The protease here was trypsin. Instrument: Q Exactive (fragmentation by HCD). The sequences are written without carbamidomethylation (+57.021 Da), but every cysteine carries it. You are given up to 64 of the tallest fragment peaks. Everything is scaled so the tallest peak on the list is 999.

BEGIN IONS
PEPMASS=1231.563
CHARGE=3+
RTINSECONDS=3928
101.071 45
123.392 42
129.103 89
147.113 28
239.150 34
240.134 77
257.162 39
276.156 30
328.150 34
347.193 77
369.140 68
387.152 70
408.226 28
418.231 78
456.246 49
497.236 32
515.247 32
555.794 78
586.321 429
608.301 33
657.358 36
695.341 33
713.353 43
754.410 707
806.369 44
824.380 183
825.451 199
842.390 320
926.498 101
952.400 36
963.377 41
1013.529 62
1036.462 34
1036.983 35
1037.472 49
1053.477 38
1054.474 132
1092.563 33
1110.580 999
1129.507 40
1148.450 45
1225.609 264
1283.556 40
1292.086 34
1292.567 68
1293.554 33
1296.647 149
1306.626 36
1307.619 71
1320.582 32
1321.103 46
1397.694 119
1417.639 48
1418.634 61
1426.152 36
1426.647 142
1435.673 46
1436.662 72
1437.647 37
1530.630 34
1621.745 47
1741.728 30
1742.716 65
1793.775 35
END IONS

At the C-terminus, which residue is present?
Lysine (K)

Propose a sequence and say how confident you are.
1) EEQKPTEPNGPVEGQGDGSSGSQTADPSTAPAPAAAEK 99%

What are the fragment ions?
101.071 = Imm-Q | 129.103 = y1-H2O+ | 147.113 = y1+ | 240.134 = internal-APA | 257.162 = internal-QK | 276.156 = y2+ | 328.150 = internal-PTE | 347.193 = y3+ | 369.140 = b3-H2O+ | 387.152 = b3+ | 408.226 = internal-PAPAA | 418.231 = y4+ | 456.246 = internal-KPTE | 497.236 = b4-H2O+ | 515.247 = b4+ | 555.794 = y12++ | 586.321 = y6+ | 657.358 = y7+ | 695.341 = b6-H2O+ | 713.353 = b6+ | 754.410 = y8+ | 824.380 = b7-H2O+ | 825.451 = y9+ | 842.390 = b7+ | 926.498 = y10+ | 1013.529 = y11+ | 1036.462 = b9-NH3+ | 1036.983 = y23++ | 1053.477 = b9+ | 1092.563 = y12-H2O+ | 1110.580 = y12+ | 1129.507 = y25++ | 1225.609 = y13+ | 1283.556 = b26-NH3++ | 1292.086 = y28++ | 1296.647 = y14+ | 1306.626 = b12+ | 1397.694 = y15+ | 1418.634 = b13-NH3+ | 1426.152 = y31++ | 1435.673 = b13+

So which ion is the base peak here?
Identity of m/z 1110.580: y12+ - the last 12 residues (PSTAPAPAAAEK), charge 1+.

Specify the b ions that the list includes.
b3, b4, b6, b7, b9, b12 and b13.

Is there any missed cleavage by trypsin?
No site was missed.